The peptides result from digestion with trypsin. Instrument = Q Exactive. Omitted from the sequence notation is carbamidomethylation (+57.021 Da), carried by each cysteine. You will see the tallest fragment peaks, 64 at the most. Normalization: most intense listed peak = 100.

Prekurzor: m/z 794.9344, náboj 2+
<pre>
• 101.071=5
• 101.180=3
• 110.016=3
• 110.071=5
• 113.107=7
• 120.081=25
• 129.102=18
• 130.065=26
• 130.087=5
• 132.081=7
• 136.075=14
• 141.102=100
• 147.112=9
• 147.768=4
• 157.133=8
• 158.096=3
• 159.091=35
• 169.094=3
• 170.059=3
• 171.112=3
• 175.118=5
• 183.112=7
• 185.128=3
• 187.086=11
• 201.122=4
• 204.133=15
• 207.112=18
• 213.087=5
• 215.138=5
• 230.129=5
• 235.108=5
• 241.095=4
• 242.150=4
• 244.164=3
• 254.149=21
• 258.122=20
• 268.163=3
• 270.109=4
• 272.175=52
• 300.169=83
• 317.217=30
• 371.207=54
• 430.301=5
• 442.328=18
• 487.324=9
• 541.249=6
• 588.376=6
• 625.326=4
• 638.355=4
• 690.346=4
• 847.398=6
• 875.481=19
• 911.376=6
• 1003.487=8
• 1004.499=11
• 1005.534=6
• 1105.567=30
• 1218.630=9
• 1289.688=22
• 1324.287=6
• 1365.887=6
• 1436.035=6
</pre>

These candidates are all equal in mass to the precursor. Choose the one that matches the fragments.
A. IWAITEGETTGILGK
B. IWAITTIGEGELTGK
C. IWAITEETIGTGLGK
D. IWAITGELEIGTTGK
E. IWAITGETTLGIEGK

Candidate A. A count of matched b and y ions gives 10 for A, 6 for B, 8 for C, 6 for D and 6 for E.

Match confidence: near certain
Ion assignments: 129.10 is y1-H2O, 130.09 is y1-NH3, 147.11 is y1, 157.13 is internal-AI-CO, 159.09 is imm W, 171.11 is internal-GI, 185.13 is internal-AI, 204.13 is y2, 215.14 is internal-IT, 230.13 is internal-WA-CO, 258.12 is internal-WA, 272.18 is a2, 300.17 is b2, 317.22 is y3, 371.21 is b3, 430.30 is y4, 487.32 is y5, 875.48 is y9, 1105.57 is y11, 1289.69 is y13